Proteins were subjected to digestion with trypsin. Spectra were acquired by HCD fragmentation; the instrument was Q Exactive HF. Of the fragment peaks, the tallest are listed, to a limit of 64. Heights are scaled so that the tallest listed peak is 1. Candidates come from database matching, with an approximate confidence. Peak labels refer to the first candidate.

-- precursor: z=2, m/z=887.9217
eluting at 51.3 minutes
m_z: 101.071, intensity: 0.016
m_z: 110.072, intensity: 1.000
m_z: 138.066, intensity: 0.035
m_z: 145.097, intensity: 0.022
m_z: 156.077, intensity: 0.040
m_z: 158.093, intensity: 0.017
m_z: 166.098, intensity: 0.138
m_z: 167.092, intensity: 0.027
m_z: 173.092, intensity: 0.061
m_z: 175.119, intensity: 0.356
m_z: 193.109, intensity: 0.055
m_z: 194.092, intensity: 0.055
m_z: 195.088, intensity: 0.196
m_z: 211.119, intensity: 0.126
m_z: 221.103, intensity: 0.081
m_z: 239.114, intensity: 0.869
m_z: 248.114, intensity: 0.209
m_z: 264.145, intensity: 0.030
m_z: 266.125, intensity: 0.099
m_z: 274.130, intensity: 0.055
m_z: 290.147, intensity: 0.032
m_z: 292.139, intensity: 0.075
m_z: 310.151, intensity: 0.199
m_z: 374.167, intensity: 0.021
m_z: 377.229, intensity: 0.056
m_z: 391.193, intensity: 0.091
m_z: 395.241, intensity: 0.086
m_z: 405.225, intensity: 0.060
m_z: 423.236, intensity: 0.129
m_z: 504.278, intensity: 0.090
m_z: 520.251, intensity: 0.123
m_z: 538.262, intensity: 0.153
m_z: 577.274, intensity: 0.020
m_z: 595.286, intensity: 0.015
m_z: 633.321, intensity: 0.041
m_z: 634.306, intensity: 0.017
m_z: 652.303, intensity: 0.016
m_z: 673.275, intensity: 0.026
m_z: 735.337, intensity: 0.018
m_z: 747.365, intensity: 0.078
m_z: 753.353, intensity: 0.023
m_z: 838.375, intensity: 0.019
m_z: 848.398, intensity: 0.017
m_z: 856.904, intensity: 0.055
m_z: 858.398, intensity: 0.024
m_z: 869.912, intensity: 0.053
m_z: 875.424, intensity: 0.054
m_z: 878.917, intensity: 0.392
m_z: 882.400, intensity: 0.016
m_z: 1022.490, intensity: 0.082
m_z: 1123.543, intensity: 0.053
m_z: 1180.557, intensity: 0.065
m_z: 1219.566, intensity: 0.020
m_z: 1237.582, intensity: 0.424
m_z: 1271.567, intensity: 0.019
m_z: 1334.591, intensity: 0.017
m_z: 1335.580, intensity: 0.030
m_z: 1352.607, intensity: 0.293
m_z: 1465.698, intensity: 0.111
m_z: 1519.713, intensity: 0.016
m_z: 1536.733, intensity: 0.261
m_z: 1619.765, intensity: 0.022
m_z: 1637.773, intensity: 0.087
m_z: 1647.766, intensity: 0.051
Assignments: {"y(1) +R": 175.12, "y(2) +D": 290.15, "y(3) +T": 391.19, "y(4) +I": 504.28, "y(5) +E": 633.32, "y(6) +N": 747.37, "y(7) +Q": 875.42, "y(8) +F": 1022.49, "y(9) +T": 1123.54, "y(10) +G": 1180.56, "y(11) +G": 1237.58, "y(12) +D": 1352.61, "y(13) +I": 1465.70, "y(14) +A": 1536.73, "y(15) +T": 1637.77, "b(2) +HT": 239.11, "b(3) +A": 310.15, "b(4) +I": 423.24, "b(5) +D": 538.26, "b(6) +G": 595.29, "b(7) +G": 652.30, "b(8) +T": 753.35, "b(12)": 1271.57, "y(1)-NH3": 158.09, "y(3)-NH3": 374.17, "y(7)-NH3": 858.40, "y(11)-H2O": 1219.57, "y(12)-H2O": 1334.59, "y(12)-NH3": 1335.58, "y(14)-NH3": 1519.71, "y(15)-H2O": 1619.77, "b(2)-H2O": 221.10, "b(3)-H2O": 292.14, "b(4)-H2O": 405.23, "b(5)-H2O": 520.25, "b(6)-H2O": 577.27, "b(8)-H2O": 735.34, "a(2)": 211.12, "a(4)": 395.24, "p-H2O^2": 878.92, "internal TA-CO": 145.10, "internal TA": 173.09, "Imm-Q": 101.07, "Imm-H": 110.07}
Putative IDs: {"HTAIDGGTFQNEITDR": "99%"}
PTMs: none | Molecular formula: C74H115N23O28 | Precursor mass error: +0.4 ppm | Share of listed intensity explained: 82% | Order not fixed by the main ion series: none